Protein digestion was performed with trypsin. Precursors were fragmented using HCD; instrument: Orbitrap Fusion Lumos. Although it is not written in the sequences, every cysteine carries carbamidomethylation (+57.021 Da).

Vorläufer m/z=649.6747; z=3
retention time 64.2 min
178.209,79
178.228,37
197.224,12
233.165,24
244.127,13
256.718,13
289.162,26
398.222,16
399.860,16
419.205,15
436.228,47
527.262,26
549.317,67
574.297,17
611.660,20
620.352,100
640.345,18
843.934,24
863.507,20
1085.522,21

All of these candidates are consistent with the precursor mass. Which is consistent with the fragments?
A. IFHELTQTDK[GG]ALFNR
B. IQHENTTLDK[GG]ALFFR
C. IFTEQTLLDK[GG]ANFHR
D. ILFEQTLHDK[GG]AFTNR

A fits best. The counts of b and y ions that match are 9 for A, 0 for B, 1 for C and 1 for D.

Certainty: secure, 99%
Peak identities: 233.165 (a2); 289.162 (y2); 398.222 (b3); 419.205 (y3-NH3); 436.228 (y3); 527.262 (b4); 549.317 (y4); 620.352 (y5); 640.345 (b5); 843.934 (y13^2); 1085.522 (b9)